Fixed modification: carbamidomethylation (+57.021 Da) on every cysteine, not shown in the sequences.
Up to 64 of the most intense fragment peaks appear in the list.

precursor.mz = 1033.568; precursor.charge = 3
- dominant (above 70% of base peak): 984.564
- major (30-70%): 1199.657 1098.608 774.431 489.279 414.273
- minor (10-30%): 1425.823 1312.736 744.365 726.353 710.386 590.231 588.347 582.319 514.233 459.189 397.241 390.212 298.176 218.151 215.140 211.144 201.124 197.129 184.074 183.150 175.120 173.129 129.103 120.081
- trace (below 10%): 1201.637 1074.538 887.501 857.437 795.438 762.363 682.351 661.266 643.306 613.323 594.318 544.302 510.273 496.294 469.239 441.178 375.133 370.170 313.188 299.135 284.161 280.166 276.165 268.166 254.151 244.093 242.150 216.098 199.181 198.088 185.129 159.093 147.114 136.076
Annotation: 175.120 = y1+ +R; 276.165 = y2+ +T; 390.212 = y3+ +N; 489.279 = y4+ +V; 588.347 = y5+ +V; 774.431 = y6+ +W; 887.501 = y7+ +I; 984.564 = y8+ +P; 1098.608 = y9+ +N; 1199.657 = y10+ +T; 1312.736 = y11+ +L; 1425.823 = y12+ +I; 215.140 = b2+ +LT; 544.302 = b5+ +TVE; 762.363 = b7+ +SM; 1074.538 = b11+; 197.129 = b2-H2O+; 298.176 = b3-H2O+; 397.241 = b4-H2O+; 613.323 = b6-H2O+; 744.365 = b7-H2O+; 857.437 = b8-H2O+; 173.129 = int(TV-CO); 183.150 = int(PI-CO); 185.129 = int(IA); 198.088 = int(TN-H2O); 201.124 = int(TV); 211.144 = int(PI); 216.098 = int(TN); 242.150 = int(IAG); 313.188 = int(VVN); 496.294 = int(PIWV); 159.093 = immonium W
Possible identities:
1. LTTVESMIAGAIAGSATVILTNPIWVVNTR [almost certain, 99%]
Chemical formula: C138H232N36O42S; Theoretical neutral mass: 3097.6846 Da; Explained intensity: 66%; Bonds covered: 16 of 29; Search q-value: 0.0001; Stretches of unproven order: L1-T2, T3-E5, S6-M7, I8-A11, I12-V18

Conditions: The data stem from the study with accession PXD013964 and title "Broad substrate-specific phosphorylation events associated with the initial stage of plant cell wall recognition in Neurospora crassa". Sample origin: Neurospora crassa. Experimental condition: strain: FGSC 2489; genotype: wild type; medium: Vogel's salts, pre-grown on 2% sucrose; treatment: D-xylose; dose: 2 mM; time: 2 minute. The protease used was trypsin. The mass spectrometer was Q Exactive.